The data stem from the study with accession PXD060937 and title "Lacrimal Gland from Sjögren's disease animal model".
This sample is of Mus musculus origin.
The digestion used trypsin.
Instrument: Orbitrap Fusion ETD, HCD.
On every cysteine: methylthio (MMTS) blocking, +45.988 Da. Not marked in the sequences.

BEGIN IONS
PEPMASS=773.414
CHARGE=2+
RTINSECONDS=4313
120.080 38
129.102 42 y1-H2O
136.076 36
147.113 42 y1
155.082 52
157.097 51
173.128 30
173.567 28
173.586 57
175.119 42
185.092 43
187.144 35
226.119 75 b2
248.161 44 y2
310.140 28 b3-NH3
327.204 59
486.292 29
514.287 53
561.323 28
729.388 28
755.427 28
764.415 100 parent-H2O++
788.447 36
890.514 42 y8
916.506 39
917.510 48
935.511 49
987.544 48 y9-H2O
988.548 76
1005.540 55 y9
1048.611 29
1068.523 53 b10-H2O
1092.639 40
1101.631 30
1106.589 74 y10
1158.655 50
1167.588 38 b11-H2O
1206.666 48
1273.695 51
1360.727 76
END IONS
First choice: QPTLTDGMLEVITK (confidence 0.90)
Modified residues: none; Monoisotopic mass: 1544.8120 Da; Explained intensity: 35%; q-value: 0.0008; Taxon: Mus musculus; Neutral mass: 1544.813 Da; Order taken from the database: Q1-P2, T3-L4, G7-I12